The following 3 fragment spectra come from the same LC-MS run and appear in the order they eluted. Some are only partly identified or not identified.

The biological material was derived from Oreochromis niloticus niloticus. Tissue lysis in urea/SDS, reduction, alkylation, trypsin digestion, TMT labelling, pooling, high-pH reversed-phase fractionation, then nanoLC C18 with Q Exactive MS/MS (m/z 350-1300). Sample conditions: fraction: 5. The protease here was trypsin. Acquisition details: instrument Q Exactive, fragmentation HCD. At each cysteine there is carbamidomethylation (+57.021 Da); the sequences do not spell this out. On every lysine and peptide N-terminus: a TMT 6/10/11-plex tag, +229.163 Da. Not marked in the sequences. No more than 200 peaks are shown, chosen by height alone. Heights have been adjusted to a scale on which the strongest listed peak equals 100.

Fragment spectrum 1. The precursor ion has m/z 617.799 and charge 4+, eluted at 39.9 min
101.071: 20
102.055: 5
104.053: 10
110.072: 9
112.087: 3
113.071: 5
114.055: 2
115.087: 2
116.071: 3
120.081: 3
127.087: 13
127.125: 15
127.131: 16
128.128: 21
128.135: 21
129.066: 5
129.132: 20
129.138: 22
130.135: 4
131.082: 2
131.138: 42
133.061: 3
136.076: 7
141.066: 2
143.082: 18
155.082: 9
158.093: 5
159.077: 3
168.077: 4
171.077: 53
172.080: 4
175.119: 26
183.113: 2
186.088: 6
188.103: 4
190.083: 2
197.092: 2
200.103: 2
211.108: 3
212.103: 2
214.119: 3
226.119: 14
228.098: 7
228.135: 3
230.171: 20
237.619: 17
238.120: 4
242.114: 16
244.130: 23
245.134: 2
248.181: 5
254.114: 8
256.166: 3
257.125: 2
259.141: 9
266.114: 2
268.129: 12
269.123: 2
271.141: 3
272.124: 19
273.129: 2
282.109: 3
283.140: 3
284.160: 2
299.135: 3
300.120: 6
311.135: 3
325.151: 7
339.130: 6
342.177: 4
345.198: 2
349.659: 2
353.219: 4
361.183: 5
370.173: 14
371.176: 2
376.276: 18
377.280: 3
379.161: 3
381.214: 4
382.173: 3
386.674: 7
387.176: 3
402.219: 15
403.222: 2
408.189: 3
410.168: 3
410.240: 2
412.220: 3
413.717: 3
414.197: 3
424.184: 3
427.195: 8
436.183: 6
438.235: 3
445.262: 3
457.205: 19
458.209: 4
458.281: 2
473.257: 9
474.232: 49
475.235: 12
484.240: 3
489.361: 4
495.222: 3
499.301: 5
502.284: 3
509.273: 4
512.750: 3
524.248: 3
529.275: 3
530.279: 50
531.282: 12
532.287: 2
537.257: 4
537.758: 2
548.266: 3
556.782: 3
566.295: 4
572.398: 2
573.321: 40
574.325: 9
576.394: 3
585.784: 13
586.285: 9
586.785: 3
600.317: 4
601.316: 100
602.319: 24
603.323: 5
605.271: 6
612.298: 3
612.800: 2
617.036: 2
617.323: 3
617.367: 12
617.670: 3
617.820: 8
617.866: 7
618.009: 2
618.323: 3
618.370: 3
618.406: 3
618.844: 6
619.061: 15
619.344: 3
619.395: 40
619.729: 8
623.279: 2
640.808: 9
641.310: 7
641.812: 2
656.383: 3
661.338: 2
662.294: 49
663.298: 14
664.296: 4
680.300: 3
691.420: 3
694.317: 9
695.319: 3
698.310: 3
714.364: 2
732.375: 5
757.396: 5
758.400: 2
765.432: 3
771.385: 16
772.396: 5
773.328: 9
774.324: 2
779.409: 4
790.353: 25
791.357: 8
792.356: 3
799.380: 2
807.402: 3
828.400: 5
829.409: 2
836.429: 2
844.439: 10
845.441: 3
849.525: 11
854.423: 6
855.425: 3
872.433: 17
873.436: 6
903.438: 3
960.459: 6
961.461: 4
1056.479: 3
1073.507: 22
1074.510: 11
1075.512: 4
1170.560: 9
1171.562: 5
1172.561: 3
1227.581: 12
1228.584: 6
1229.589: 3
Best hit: GDAGAP[Oxidation]GTP[Oxidation]GAQGPP[Oxidation]GLQGMP[Oxidation]GER - fair, 75% or something else - speculative, 25%
Measured neutral mass: 2467.167 Da
Ions assigned: Q immonium at 101.071 | E immonium at 102.055 | M immonium at 104.053 | R-17 immonium at 112.087 | int GP-28 at 127.087 | tag reporter at 127.125 | tag reporter at 127.131 | tag reporter at 128.128 | tag reporter at 128.135 | int AG at 129.066 | tag reporter at 129.132 | tag reporter at 129.138 | tag reporter at 130.135 | int GT-28 at 131.082 | tag reporter at 131.138 | int GT-18 at 141.066 | int P[Oxidation]G-28 at 143.082 | int GP at 155.082 | y1-17 at 158.093 | int GT at 159.077 | int P[Oxidation]G at 171.077 | int P[Oxidation]G M+1 at 172.080 | y1 at 175.119 | int PP[Oxidation]-28 at 183.113 | int QG at 186.088 | int AQ at 200.103 | int PP[Oxidation] at 211.108 | tag ion at 230.171 | y4^2 at 237.619 | y4^2 M+1 at 238.120 | int GAP[Oxidation] at 242.114 | int P[Oxidation]GT-18 at 254.114 | int GAQ at 257.125 | int GPP[Oxidation] at 268.129 | int P[Oxidation]GT at 272.124 | int P[Oxidation]GT M+1 at 273.129 | int P[Oxidation]GE-18 at 282.109 | int QGP at 283.140 | int P[Oxidation]GL at 284.160 | int GAP[Oxidation]G at 299.135 | int P[Oxidation]GE at 300.120 | int GPP[Oxidation]G at 325.151 | y3 at 361.183 | int P[Oxidation]GAQ at 370.173 | int P[Oxidation]GAQ M+1 at 371.176 | int PP[Oxidation]GL at 381.214 | y7-18^2 at 386.674 | y7-18^2 M+1 at 387.176 | b2 at 402.219 | b2 M+1 at 403.222 | int P[Oxidation]GLQ at 412.220 | int P[Oxidation]GAQG at 427.195 | a3 at 445.262 | y4-17 at 457.205 | y4-17 M+1 at 458.209 | b3 at 473.257 | y4 at 474.232 | y4 M+1 at 475.235 | a4 at 502.284 | int PP[Oxidation]GLQ at 509.273 | int P[Oxidation]GAQGP at 524.248 | b4 at 530.279 | b4 M+1 at 531.282 | b4 M+2 at 532.287 | y10^2 at 537.257 | y10^2 M+1 at 537.758 | int PP[Oxidation]GLQG at 566.295 | a5 at 573.321 | a5 M+1 at 574.325 | y11^2 at 585.784 | y11^2 M+1 at 586.285 | y11^2 M+2 at 586.785 | b5 at 601.316 | b5 M+1 at 602.319 | b5 M+2 at 603.323 | y5 at 605.271 | y6 at 662.294 | y6 M+1 at 663.298 | y6 M+2 at 664.296 | b6 at 714.364 | b7 at 771.385 | b7 M+1 at 772.396 | y7-17 at 773.328 | y7-17 M+1 at 774.324 | y7 at 790.353 | y7 M+1 at 791.357 | y7 M+2 at 792.356 | a8 at 844.439 | a8 M+1 at 845.441 | b8-18 at 854.423 | b8-18 M+1 at 855.425 | b8 at 872.433 | b8 M+1 at 873.436 | y8 at 903.438 | y9 at 960.459 | y9 M+1 at 961.461 | y10-17 at 1056.479 | y10 at 1073.507 | y10 M+1 at 1074.510 | y10 M+2 at 1075.512 | y11 at 1170.560 | y11 M+1 at 1171.562 | y11 M+2 at 1172.561 | y12 at 1227.581 | y12 M+1 at 1228.584 | y12 M+2 at 1229.589

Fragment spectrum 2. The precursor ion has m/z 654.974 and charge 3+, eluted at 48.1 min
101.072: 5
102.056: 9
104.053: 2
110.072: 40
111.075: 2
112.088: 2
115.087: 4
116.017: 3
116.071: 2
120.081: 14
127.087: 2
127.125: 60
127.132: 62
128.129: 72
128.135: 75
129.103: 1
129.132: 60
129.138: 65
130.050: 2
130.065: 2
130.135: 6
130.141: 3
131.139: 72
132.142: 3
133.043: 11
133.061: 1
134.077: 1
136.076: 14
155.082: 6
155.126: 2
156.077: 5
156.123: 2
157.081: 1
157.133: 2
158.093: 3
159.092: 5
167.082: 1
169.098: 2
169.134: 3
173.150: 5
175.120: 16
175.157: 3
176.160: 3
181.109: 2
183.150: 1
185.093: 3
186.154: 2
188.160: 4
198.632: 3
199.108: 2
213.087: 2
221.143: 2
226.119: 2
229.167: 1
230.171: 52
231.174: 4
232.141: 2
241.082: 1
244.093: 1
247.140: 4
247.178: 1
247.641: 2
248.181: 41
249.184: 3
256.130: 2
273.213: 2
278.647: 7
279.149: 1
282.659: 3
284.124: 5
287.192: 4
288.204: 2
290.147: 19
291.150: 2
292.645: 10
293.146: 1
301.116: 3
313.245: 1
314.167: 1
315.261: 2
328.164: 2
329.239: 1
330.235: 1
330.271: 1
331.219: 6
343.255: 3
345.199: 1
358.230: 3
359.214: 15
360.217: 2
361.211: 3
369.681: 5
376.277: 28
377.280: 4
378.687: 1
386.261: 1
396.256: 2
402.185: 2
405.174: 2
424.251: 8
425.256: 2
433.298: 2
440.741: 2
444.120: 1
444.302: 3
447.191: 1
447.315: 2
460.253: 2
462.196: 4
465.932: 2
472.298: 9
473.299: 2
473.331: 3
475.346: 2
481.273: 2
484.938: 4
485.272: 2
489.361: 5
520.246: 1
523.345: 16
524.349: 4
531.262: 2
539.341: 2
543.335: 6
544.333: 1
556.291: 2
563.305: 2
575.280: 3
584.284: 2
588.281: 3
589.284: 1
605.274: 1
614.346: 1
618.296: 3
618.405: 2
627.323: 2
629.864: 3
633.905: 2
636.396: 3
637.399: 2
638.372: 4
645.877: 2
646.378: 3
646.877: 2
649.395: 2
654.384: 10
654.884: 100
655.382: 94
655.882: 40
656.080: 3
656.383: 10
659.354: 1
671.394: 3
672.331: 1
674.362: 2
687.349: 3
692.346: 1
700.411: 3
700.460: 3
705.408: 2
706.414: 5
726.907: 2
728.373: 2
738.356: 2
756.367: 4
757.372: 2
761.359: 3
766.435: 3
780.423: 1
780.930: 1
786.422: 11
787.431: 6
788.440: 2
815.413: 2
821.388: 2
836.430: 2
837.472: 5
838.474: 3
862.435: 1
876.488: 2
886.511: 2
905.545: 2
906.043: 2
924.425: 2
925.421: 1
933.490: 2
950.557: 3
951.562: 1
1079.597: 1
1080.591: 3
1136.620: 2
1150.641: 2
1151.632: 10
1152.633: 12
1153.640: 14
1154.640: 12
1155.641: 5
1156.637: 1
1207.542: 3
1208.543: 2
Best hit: GHCATPGEYWLGN[Deamidated]DR - firm, 99%
Chemical formula: C82[13C]4H124N23[15N]O27S; Intensity explained: 49%; Measured neutral mass: 1961.900 Da; Order not shown by the fragments: P6-E8
Ions assigned: E immonium at 102.056 | H immonium at 110.072 | H immonium M+1 at 111.075 | R-17 immonium at 112.088 | tag reporter at 127.125 | tag reporter at 127.132 | tag reporter at 128.129 | tag reporter at 128.135 | tag reporter at 129.132 | tag reporter at 129.138 | tag reporter at 130.135 | tag reporter at 130.141 | tag reporter at 131.139 | tag reporter M+1 at 132.142 | C(cam) immonium at 133.043 | Y immonium at 136.076 | y1-17 at 158.093 | W immonium at 159.092 | y1 at 175.120 | tag ion at 230.171 | tag ion M+1 at 231.174 | int TPG at 256.130 | int PGE at 284.124 | b1 at 287.192 | y2 at 290.147 | y2 M+1 at 291.150 | b3^2 at 292.645 | b3^2 M+1 at 293.146 | b4^2 at 328.164 | b5-18^2 at 369.681 | b5^2 at 378.687 | a2 at 396.256 | y3 at 405.174 | b2 at 424.251 | b2 M+1 at 425.256 | int PGEY at 447.191 | y4 at 462.196 | b8^2 at 520.246 | a3 at 556.291 | y5 at 575.280 | b3 at 584.284 | a5 at 728.373 | b5-18 at 738.356 | b5 at 756.367 | b5 M+1 at 757.372 | y6 at 761.359 | y7 at 924.425 | y7 M+1 at 925.421 | y10 at 1207.542 | y10 M+1 at 1208.543

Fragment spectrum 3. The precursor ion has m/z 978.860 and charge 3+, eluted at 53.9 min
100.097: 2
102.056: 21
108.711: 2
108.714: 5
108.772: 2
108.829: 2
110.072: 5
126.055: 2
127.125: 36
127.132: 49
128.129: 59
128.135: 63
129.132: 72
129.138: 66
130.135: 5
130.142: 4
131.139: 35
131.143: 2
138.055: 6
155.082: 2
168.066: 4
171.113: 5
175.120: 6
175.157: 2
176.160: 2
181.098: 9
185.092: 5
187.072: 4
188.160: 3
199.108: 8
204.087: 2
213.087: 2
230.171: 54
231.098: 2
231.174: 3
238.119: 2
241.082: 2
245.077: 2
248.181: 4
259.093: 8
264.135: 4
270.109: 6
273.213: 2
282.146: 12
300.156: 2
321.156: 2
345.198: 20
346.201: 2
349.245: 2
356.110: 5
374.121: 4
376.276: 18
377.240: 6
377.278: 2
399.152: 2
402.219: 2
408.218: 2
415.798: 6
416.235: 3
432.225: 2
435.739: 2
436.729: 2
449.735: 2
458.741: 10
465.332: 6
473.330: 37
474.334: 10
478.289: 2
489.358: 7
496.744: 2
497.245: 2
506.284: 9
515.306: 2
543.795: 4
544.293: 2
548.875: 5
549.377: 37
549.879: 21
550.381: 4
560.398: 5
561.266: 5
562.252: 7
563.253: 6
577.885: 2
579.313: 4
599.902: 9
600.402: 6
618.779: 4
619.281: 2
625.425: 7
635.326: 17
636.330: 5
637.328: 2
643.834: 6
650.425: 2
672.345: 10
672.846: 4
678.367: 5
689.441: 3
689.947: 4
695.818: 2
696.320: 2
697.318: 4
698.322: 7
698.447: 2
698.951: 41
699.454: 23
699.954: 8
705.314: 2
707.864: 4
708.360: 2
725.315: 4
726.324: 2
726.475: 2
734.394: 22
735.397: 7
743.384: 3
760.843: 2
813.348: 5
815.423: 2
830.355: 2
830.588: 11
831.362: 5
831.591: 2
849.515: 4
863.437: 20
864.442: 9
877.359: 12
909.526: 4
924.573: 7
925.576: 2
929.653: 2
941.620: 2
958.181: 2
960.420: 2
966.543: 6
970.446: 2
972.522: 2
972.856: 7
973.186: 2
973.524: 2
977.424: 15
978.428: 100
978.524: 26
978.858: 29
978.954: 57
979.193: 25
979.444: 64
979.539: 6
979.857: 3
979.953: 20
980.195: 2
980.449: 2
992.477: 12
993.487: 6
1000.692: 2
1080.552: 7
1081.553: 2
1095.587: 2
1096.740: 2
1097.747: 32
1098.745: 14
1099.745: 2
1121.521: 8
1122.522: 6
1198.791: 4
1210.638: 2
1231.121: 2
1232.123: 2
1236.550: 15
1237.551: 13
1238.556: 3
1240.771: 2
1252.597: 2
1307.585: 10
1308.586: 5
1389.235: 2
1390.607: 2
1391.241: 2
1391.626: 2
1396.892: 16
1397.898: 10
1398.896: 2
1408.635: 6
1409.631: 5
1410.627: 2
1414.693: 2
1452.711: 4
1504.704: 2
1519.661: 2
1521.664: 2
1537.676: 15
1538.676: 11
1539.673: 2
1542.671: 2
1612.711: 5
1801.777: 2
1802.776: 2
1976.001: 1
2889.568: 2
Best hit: FEEVEEEDATEPTTPAVKPK with an M+1 precursor - firm, 99%
Chemical formula: C122[13C]12H212N25[15N]3O44; Intensity explained: 66%; Measured neutral mass: 2933.558 Da (M+1 peak); Order not shown by the fragments: none
Ions assigned: E immonium at 102.056 | tag reporter at 127.125 | tag reporter at 127.132 | tag reporter at 128.129 | tag reporter at 128.135 | tag reporter at 129.132 | tag reporter at 129.138 | tag reporter at 130.135 | tag reporter at 130.142 | tag reporter at 131.139 | tag reporter at 131.143 | int AV at 171.113 | int PT-18 at 181.098 | int DA at 187.072 | int PT at 199.108 | int TE-18 at 213.087 | tag ion at 230.171 | int TE at 231.098 | tag ion M+1 at 231.174 | int EE-18 at 241.082 | int ED at 245.077 | int EE at 259.093 | int PTT-18 at 282.146 | int PTT at 300.156 | a1 at 349.245 | int EED-18 at 356.110 | int EED at 374.121 | y1 at 376.276 | b1 at 377.240 | y1 M+1 at 377.278 | y3^2 at 415.798 | y4^2 at 465.332 | y2 at 473.330 | y2 M+1 at 474.334 | a2 at 478.289 | b2 at 506.284 | y6^2 at 549.377 | y6^2 M+1 at 549.879 | y6^2 M+2 at 550.381 | y7^2 at 599.902 | y7^2 M+1 at 600.402 | int PAVK at 625.425 | b3 at 635.326 | b3 M+1 at 636.330 | b3 M+2 at 637.328 | y8^2 at 650.425 | y9-18^2 at 689.947 | y9^2 at 698.951 | y9^2 M+1 at 699.454 | y9^2 M+2 at 699.954 | b4 at 734.394 | b4 M+1 at 735.397 | y3 at 830.588 | y3 M+1 at 831.591 | y12^2 at 849.515 | b5 at 863.437 | b5 M+1 at 864.442 | y4 at 929.653 | prec-18^3 at 972.522 | prec-17^3 at 972.856 | prec-17^3 M+1 at 973.186 | prec-17^3 M+2 at 973.524 | prec^3 at 978.524 | prec^3 M+1 at 978.858 | prec^3 M+2 at 979.193 | b6 at 992.477 | b6 M+1 at 993.487 | y5 at 1000.692 | y6 at 1097.747 | y6 M+1 at 1098.745 | y6 M+2 at 1099.745 | b7 at 1121.521 | b7 M+1 at 1122.522 | y7 at 1198.791 | b18^2 at 1231.121 | b8 at 1236.550 | b8 M+1 at 1237.551 | b8 M+2 at 1238.556 | b9 at 1307.585 | b9 M+1 at 1308.586 | y9 at 1396.892 | y9 M+1 at 1397.898 | y9 M+2 at 1398.896 | b10 at 1408.635 | b10 M+1 at 1409.631 | b10 M+2 at 1410.627 | b11-18 at 1519.661 | b11 at 1537.676 | b11 M+1 at 1538.676 | b11 M+2 at 1539.673